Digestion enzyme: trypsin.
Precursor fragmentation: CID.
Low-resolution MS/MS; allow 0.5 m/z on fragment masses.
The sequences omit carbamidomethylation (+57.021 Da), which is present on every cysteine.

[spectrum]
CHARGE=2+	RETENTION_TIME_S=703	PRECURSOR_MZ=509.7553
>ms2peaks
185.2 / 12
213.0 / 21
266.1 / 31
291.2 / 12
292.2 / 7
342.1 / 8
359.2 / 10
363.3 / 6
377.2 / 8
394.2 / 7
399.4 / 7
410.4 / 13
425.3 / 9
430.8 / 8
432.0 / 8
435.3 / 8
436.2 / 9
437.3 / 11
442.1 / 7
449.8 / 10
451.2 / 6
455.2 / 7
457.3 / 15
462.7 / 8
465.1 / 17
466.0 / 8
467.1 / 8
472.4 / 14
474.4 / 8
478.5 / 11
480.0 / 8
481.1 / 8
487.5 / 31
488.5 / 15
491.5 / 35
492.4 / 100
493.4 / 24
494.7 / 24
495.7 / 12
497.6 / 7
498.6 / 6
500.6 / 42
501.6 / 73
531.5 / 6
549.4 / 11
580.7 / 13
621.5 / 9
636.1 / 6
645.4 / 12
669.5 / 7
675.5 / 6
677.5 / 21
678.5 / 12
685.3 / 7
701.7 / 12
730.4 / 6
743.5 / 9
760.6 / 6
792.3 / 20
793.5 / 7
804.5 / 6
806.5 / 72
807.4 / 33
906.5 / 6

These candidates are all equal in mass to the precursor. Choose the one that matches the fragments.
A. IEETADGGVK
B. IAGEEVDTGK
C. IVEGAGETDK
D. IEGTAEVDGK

C, that is, IVEGAGETDK.

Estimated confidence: 95%
Interpreted peaks: 363.3 = y3, 492.4 = y4, 549.4 = y5, 677.5 = y7, 806.5 = y8, 342.1 = b3, 399.4 = b4, 474.4 = y4-H2O, 531.5 = y5-H2O, 185.2 = a2, 500.6 = precursor-H2O++, 493.4 = y4 isotope, 678.5 = y7 isotope, 807.4 = y8 isotope